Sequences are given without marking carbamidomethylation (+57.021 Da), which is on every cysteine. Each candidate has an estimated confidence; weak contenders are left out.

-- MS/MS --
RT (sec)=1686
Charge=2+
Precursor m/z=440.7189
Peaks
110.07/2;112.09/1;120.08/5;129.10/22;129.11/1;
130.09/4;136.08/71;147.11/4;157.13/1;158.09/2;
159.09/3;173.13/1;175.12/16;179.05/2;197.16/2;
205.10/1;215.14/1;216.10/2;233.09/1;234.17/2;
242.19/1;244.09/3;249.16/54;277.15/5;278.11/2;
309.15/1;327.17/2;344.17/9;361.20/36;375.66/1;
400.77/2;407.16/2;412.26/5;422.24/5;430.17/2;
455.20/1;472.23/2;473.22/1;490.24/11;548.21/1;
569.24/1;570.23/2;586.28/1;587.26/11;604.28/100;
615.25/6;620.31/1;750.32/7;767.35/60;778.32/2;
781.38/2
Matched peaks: 604.28: y4, 136.08: immonium Y, 767.35: y5, 249.16: a2, 361.20: y2, 175.12: y1, 587.26: y4-NH3, 490.24: y3, 344.17: y2-NH3, 750.32: y5-NH3, 277.15: b2, 244.09: internal NE, 159.09: immonium W, 278.11: internal YN, 158.09: y1-NH3, 472.23: y3-H2O, 407.16: internal YNE, 430.17: internal NEW, 216.10: internal NE-CO, 586.28: y4-H2O, 375.66: y5-NH3++, 112.09: immonium R-NH3, 129.11: immonium R
Putative peptide: LYNEWR
Confidence: 0.99
Molecular formula: C41H57N11O11 | Matched intensity: 83% | Order taken from the database: none

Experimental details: Sample details: run type: standard. Fragmented by HCD. These are synthetic peptides, not a digest.